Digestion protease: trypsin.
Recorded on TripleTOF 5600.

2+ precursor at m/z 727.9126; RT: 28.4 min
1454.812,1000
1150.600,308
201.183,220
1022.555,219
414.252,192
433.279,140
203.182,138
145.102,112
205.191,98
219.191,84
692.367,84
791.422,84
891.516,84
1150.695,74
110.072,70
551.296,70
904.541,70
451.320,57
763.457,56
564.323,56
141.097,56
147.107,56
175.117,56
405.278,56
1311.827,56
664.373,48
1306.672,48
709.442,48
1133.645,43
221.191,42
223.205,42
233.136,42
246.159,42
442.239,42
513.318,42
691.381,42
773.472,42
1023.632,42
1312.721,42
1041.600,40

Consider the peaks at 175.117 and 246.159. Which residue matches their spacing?
The two peaks differ by 71.042; this matches alanine (A), residue mass 71.037.

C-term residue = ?
Arginine, R.

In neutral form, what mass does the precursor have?
M = (m/z − 1.00728) × 2 = 1453.811 Da.

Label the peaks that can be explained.
y1 (175.117), y2 (246.159), y4 (414.252), y5 (551.296), y7 (763.457), y8 (891.516), y9 (1022.555), b1 (433.279), b2 (564.323), b3 (692.367), b5 (904.541), b6 (1041.600), a1 (405.278), a3 (664.373), immonium H (110.072)

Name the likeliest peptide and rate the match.
[+304.2054]-QMQVLHPAAR
ID confidence: near certain

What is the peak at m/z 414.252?
Identity of m/z 414.252: y4 - the last 4 residues (PAAR), charge 1+.

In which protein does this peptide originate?
T-complex protein 1 subunit delta (CCT4, P50991), residues 80 to 89.